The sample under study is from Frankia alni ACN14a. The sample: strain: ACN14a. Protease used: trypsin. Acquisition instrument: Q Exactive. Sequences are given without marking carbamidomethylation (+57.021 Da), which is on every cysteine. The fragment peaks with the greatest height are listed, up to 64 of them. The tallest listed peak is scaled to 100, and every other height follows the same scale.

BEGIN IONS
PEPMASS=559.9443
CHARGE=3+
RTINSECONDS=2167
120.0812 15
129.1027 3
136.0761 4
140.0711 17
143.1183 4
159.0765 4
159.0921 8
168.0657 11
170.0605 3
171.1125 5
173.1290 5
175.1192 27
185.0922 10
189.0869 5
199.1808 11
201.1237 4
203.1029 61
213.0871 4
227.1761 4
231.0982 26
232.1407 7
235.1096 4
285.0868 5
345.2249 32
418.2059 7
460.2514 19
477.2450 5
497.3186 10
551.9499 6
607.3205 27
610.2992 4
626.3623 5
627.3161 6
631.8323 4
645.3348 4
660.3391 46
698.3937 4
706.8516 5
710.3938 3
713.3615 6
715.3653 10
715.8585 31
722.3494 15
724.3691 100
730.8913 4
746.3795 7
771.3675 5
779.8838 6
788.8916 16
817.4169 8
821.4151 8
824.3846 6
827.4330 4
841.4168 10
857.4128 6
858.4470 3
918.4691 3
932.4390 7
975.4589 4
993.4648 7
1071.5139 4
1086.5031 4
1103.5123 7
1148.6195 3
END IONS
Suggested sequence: TEQGLRGDVDFDAVR [99%]
Molecular formula: C70H112N22O26
Error: -0.4 ppm
Bond coverage: 11 of 14
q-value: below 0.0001
Protein: Bifunctional protein FolD 2 (folD2, Q0RI14)
Residues: 235-249
Taxon: Frankia alni
Residues the ladder does not order: L5-R6, G7-D8, A13-V14
Explained peaks: imm F 120.0812, internal-GL-28 143.1183, internal-GL 171.1125, y1 175.1192, a2 203.1029, b2-18 213.0871, b2 231.0982, y3 345.2249, y4 460.2514, y5 607.3205, y11^2+ 631.8323, y12^2+ 660.3391, y13-18^2+ 715.3653, y13-17^2+ 715.8585, y6 722.3494, y13^2+ 724.3691, y14-18^2+ 779.8838, y14^2+ 788.8916, y7 821.4151, b8 857.4128, y9-18 975.4589, y9 993.4648, b10 1071.5139